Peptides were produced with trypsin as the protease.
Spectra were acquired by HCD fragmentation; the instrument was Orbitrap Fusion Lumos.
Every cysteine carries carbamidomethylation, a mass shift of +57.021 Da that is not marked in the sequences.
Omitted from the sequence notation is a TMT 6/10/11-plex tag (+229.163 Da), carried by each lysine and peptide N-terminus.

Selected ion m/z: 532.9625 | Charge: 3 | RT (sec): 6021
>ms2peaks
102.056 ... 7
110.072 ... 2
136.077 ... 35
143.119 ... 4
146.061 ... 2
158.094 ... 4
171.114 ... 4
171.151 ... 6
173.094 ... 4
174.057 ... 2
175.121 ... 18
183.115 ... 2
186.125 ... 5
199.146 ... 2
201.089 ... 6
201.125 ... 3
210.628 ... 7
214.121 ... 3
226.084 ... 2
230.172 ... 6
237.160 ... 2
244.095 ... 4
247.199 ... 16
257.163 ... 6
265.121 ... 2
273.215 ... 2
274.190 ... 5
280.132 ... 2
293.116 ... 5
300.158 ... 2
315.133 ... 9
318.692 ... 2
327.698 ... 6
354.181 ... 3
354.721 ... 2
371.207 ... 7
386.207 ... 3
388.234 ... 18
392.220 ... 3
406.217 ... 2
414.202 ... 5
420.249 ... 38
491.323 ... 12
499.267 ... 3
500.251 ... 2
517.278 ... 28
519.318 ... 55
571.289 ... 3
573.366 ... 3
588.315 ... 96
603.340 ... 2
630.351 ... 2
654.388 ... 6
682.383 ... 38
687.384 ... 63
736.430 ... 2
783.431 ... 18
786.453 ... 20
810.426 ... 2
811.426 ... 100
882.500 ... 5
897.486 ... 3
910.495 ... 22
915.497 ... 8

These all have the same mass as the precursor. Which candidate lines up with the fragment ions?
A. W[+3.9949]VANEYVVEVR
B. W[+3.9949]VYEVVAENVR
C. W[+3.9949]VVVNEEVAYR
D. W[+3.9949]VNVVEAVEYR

Pick B, W[+3.9949]VYEVVAENVR. Count the b and y ions that match: 4 for A, 13 for B, 3 for C and 3 for D.

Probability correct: 90%
Fragment assignments: 811.426 b4+, 588.315 y5+, 687.384 y6+, 519.318 b2+, 682.383 b3+, 420.249 b1+, 136.077 immonium Y, 517.278 y4+, 910.495 b5+, 786.453 y7+, 388.234 y3+, 175.121 y1+, 783.431 a4+, 491.323 a2+, 315.133 int(AEN), 915.497 y8+, 371.207 y3-NH3+, 102.056 immonium E, 654.388 a3+, 201.089 int(AE), 230.172 whole tag, 171.151 int(VV-CO), 257.163 y2-NH3+, 186.125 int(NV-CO), 414.202 int(VAEN), 293.116 int(YE), 882.500 a5+, 274.190 y2+, 143.119 int(VA-CO), 244.095 int(EN), 171.114 int(VA), 158.094 y1-NH3+, 173.094 int(AE-CO), 571.289 y5-NH3+, 214.121 int(NV), 499.267 y4-H2O+, 897.486 y8-H2O+, 199.146 int(VV), 226.084 int(EN-H2O), 265.121 int(YE-CO), 500.251 y4-NH3+, 300.158 int(VAE)